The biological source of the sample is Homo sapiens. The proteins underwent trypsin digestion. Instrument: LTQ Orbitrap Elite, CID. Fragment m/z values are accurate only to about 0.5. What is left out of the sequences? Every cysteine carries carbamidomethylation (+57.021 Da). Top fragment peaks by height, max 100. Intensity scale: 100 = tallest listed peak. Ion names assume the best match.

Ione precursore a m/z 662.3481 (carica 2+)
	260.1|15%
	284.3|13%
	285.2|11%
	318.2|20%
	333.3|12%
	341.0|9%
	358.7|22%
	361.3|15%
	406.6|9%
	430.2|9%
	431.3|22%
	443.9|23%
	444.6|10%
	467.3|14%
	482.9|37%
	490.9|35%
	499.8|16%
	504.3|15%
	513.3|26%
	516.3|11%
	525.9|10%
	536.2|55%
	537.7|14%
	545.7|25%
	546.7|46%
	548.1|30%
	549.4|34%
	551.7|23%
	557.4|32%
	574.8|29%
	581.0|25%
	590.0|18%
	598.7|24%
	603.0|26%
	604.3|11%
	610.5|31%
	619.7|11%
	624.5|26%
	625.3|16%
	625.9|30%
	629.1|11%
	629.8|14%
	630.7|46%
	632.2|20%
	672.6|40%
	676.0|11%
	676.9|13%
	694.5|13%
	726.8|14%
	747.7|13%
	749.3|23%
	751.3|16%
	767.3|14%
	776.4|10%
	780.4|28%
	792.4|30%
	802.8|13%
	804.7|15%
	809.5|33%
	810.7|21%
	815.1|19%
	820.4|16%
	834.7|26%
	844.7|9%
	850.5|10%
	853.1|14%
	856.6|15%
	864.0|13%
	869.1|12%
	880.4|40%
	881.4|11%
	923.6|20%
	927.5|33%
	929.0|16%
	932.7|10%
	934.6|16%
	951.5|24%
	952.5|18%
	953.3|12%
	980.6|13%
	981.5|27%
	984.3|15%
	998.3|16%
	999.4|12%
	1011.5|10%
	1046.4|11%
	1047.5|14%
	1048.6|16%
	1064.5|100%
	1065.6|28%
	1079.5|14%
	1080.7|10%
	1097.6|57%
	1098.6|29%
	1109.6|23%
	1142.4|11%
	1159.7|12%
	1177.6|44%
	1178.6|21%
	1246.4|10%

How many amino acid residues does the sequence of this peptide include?
The peptide is 12 residues long.

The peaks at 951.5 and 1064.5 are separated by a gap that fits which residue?
Observed difference: 113.0. Matching residue: leucine or isoleucine (L/I). Residue mass: 113.1.

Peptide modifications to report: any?
Yes, this peptide carries formylation on the N-terminus.

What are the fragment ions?
- y(2) +IK, 260.1
- y(5) +IAL, 557.4
- y(6) +D, 672.6
- y(7) +H, 809.5
- y(8) +N, 923.6
- y(9) +G, 980.6
- y(9)++, 490.9
- y(10) +E, 1109.6
- b(7), 767.3
- b(8) +I, 880.4
- b(9) +A, 951.5
- b(10) +L, 1064.5
- b(11) +I, 1177.6
- b(10)-NH3, 1047.5
- b(8) 13C, 881.4
- b(9) 13C, 952.5
- b(10) 13C, 1065.6

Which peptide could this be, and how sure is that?
(fo)-VSEGNHDIALIK
Confidence: fairly confident, 90%
Other candidates: none close

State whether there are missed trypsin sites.
No, none.

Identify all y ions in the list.
y2, y5, y6, y7, y8, y9 and y10.

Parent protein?
Plasma kallikrein (KLKB1, P03952), residues 477 to 488.